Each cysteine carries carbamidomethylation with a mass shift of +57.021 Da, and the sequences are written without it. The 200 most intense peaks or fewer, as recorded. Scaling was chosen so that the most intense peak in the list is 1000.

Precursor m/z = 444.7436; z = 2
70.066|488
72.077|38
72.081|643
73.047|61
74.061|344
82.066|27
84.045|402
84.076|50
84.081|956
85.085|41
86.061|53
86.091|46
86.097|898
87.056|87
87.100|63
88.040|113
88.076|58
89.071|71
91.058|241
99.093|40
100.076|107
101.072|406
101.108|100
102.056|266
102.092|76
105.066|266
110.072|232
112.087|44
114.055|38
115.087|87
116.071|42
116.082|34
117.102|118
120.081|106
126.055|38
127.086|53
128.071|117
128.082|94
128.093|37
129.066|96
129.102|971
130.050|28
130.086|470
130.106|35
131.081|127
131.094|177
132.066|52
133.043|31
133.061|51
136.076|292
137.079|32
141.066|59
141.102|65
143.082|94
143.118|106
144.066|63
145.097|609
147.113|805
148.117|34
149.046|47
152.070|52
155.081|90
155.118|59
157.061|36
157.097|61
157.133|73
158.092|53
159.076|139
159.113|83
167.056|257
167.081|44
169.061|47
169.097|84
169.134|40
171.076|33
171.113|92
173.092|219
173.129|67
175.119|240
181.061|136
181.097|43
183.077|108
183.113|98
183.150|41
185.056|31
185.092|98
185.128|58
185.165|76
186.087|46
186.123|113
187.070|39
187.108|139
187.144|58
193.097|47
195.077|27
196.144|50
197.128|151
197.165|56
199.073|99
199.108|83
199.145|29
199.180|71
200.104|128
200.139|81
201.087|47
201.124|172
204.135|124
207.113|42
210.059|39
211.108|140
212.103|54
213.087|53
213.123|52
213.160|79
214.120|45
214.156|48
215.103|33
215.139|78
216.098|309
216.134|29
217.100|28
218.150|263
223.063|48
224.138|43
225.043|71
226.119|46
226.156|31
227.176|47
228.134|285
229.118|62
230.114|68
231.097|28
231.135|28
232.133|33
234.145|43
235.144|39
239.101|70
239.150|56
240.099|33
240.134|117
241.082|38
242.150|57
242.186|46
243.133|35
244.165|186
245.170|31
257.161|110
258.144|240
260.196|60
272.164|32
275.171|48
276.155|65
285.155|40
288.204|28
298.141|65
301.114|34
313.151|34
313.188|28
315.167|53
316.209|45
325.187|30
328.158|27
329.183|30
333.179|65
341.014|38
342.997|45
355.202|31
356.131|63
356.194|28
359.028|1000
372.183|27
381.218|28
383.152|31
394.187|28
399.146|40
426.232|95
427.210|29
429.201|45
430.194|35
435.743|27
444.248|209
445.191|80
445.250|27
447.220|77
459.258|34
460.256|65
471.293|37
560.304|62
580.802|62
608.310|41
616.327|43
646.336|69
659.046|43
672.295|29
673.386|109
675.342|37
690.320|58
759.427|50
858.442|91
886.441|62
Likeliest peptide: SQLINDAK
Conf.: 99%
Theoretical neutral mass: 887.4712 Da
Precursor error: +1.6 ppm
Bond coverage: 6 of 7
From protein: mRNA cap guanine-N(7) methyltransferase (tag-72, Q9XVS1)
Taxon: Caenorhabditis elegans
Order not shown by the fragments: S1-Q2
Fragment ions:
- 84.045: Q-NH3 immonium
- 84.081: K-NH3 immonium
- 85.085: K-NH3 immonium M+1
- 86.097: L/I immonium
- 87.056: N immonium
- 87.100: L/I immonium M+1
- 88.040: D immonium
- 101.072: Q immonium
- 101.108: K immonium
- 129.102: y1-H2O
- 130.086: y1-NH3
- 130.106: y1-H2O M+1
- 147.113: y1
- 148.117: y1 M+1
- 199.073: b2-NH3
- 200.139: y2-H2O
- 201.124: y2-NH3
- 216.098: b2
- 217.100: b2 M+1
- 218.150: y2
- 315.167: y3-H2O
- 329.183: b3
- 333.179: y3
- 430.194: y4-NH3
- 447.220: y4
- 560.304: y5
- 673.386: y6

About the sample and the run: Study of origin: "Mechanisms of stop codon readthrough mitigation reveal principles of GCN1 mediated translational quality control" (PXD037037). Species in the dataset: Caenorhabditis elegans and Homo sapiens. Digest: trypsin. Setup: Q Exactive HF, HCD.